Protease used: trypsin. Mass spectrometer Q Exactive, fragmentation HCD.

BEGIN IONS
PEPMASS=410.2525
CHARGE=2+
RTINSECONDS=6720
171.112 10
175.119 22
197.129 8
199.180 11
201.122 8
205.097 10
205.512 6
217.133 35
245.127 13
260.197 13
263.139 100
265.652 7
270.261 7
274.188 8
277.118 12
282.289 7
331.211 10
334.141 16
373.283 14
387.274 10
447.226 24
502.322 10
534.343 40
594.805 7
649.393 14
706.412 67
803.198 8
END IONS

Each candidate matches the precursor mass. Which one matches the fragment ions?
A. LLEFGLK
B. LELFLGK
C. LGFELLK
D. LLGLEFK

C fits best. Compare the matched b and y ions: 2 for A, 1 for B, 7 for C and 1 for D.

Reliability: very high, 99%
Peak assignments: 171.112 -> b2+ | 260.197 -> y2+ | 334.141 -> int. GFE | 373.283 -> y3+ | 447.226 -> b4+ | 502.322 -> y4+ | 649.393 -> y5+ | 706.412 -> y6+